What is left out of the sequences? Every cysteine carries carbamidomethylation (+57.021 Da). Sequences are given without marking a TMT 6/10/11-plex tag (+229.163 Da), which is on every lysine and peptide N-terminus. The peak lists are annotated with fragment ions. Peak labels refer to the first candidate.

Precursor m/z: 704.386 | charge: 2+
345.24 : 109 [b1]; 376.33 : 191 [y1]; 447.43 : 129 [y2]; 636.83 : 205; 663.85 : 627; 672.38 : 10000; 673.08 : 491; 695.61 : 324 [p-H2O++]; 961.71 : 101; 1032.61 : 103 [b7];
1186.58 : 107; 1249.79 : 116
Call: DM[Oxidation]NQNLAK
Estimated probability: 90%
Chemical formula: C53[13C]8H104N14[15N]2O19S
Calculated mass: 1406.7593 Da
Share of listed intensity explained: 7%
Cleavages seen: 3 of 7
Source protein: Monofunctional C1-tetrahydrofolate synthase, mitochondrial (Mthfd1l, Q3V3R1)
Observed mass: 1406.757 Da
Order not fixed by the main ion series: M2-L6

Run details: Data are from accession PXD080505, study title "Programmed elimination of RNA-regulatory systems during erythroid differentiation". Organisms in this study: Homo sapiens and Mus musculus. Conditions of this sample: material: sorted blood reticulocytes; method: TMT multiplexed, SPS-MS3 with FAIMS; fraction: BPRP fraction 11. The proteins were cleaved with trypsin. Fragmentation by CID. Fragment masses are of low resolution, good to about 0.5 m/z.